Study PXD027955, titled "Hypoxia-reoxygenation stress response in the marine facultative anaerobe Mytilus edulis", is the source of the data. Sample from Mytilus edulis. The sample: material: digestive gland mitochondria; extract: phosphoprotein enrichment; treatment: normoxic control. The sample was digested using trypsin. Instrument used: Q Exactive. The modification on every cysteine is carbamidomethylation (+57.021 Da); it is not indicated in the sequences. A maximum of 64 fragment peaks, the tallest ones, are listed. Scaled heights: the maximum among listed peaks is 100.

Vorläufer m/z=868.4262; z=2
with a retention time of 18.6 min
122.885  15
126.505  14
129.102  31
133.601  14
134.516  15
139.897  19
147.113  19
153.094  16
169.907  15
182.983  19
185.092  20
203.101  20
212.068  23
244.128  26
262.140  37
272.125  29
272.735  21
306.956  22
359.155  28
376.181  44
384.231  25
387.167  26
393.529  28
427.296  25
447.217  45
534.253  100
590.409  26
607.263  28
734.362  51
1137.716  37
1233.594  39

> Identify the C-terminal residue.
It is lysine (K).

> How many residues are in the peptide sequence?
The peptide has 16 residues.

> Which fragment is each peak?
147.113 y1 +K | 262.140 y2 +D | 376.181 y3 +N | 447.217 y4 +A | 534.253 y5 +S | 734.362 y7 +SL | 1233.594 y11 | 203.101 b2 +TT | 129.102 y1-H2O | 244.128 y2-H2O | 359.155 y3-NH3 | 185.092 b2-H2O | 272.125 b3-H2O

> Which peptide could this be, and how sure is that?
TTSNVDKQQSLSANDK
Certainty: firm
Lower-ranked matches: -

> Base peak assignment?
mz=534.253; ion=y5; description=the last 5 residues (SANDK), charge 1+

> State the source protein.
DLG1 (MEDL_20733, A0A8S3RHZ5), residues 623 to 638.

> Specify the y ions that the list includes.
y1, y2, y3, y4, y5, y7 and y11.

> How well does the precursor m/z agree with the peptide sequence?
That is an error of -0.3 ppm, since the calculated m/z is 868.4265.